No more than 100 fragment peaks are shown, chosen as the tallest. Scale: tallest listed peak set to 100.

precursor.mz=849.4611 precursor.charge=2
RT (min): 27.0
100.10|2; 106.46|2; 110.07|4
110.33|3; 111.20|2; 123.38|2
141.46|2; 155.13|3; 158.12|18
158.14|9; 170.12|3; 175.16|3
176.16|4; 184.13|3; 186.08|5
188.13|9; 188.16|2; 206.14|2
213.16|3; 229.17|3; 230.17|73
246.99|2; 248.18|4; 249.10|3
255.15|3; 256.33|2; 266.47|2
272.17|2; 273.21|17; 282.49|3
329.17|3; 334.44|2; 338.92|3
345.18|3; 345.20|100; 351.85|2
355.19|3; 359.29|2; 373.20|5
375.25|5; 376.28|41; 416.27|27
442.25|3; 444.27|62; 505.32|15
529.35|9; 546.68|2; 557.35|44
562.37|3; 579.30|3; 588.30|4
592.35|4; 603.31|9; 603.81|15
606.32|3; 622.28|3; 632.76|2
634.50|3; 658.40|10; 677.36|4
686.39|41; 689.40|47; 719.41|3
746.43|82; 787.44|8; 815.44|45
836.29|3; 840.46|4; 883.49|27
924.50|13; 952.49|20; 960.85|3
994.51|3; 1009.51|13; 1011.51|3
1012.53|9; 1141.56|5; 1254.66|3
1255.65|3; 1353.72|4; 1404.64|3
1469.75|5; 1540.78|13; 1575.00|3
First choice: (+229.16)-DVIEEHGPSEK(+229.16)
Posterior probability: 99%
Mods: a TMT 6/10/11-plex tag on the N-terminus and a TMT 6/10/11-plex tag on K11
Backbone bonds with an ion: 10 of 10
Precursor neutral mass: 1696.908 Da
Order taken from the database: none
Matched peaks: imm(H) 110.07, VI internal 213.16, intact tag 230.17, b1 345.20, y1 376.28, a2 416.27, y6(2+) 442.25, b2 444.27, y2 505.32, a3 529.35, b3 557.35, b9-H2O(2+) 588.30, y3 592.35, a4 658.40, y10(2+) 677.36, b4 686.39, y4 689.40, y5 746.43, a5 787.44, b5 815.44, precursor-H2O(2+) 840.46, y6 883.49, a6 924.50, b6 952.49, y7-H2O 994.51, b7 1009.51, y7 1012.53, y8 1141.56, y9 1254.66, y9 iso1 1255.65, y10 1353.72

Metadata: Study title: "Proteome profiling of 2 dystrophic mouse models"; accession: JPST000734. Source species: Mus musculus. Sample details: strain: C57BL/6 background; material: tibialis anterior muscle; health: mixed: healthy and Duchenne muscular dystrophy models; time: 16 weeks of age; multiplexed genotypes: wild type, mdx, mdx52 (3 mice each); fraction: IEF fraction 39. Proteins were subjected to digestion with trypsin. Instrument used: Q Exactive. Fragmentation used: HCD.